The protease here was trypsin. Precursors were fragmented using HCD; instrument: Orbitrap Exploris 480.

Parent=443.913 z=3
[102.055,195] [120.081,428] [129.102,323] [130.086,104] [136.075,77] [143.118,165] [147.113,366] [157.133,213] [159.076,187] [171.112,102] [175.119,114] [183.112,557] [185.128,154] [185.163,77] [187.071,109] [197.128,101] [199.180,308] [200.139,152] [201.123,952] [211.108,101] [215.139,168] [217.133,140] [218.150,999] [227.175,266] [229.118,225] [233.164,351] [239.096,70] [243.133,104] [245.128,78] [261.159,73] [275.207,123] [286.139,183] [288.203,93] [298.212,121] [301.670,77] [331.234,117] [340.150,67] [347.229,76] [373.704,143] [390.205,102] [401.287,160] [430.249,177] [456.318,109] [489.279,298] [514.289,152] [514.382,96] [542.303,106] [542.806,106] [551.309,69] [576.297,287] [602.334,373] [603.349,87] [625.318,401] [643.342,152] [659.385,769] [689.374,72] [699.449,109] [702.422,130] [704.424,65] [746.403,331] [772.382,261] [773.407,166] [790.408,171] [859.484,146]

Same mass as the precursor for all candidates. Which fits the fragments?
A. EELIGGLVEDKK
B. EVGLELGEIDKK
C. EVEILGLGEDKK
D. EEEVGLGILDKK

Choice C (EVEILGLGEDKK). Looking at matched b and y ions, we get 2 for A, 6 for B, 10 for C and 2 for D.

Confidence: 0.99
What each peak is: 147.113: y1, 275.207: y2, 576.297: y5, 689.374: y6, 746.403: y7, 373.704: y7 2+, 859.484: y8, 430.249: y8 2+, 551.309: y10 2+, 229.118: b2, 129.102: y1-H2O, 130.086: y1-NH3, 542.303: y10-H2O 2+, 211.108: b2-H2O, 340.150: b3-H2O, 102.055: a1, 201.123: a2, 542.806: y10-H2O 2+ isotope